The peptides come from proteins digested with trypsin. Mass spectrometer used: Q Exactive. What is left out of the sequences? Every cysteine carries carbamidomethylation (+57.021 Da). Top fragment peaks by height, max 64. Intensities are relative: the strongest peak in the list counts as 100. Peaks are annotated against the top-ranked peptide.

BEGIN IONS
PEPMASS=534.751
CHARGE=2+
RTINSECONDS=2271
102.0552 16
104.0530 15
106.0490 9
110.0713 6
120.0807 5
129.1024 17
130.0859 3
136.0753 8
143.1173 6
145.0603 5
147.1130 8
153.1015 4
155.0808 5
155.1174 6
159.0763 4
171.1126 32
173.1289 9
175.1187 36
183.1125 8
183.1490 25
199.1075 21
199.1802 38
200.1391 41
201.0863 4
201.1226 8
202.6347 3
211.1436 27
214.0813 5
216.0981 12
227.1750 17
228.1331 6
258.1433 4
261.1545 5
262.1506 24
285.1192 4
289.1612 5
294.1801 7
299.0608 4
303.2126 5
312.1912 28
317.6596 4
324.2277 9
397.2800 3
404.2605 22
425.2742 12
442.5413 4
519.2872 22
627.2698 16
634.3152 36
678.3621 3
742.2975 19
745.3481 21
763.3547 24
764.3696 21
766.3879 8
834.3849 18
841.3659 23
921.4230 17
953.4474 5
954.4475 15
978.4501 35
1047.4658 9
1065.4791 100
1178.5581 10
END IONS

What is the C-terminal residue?
Arginine (R)

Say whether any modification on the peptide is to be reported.
No modification to report.

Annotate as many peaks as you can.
[(175.12, "y1 +R"), (262.15, "y2 +S"), (627.27, "y5 +SYD"), (742.30, "y6 +D"), (841.37, "y7 +V"), (954.45, "y8 +L"), (228.13, "b2 +NL"), (200.14, "a2"), (136.08, "Y immonium")]

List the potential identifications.
NLVDSYDSR, probability 99%
Apparently also in the isolation window: TPLIISGSAEDDTKR [z=3] - b2 199.11, y2 303.21, b3 312.19, y3 404.26, b4 425.27, y4 519.29, y5 634.32, y6 763.35, y8 921.42, y9 978.45, y10 1065.48, y11 1178.56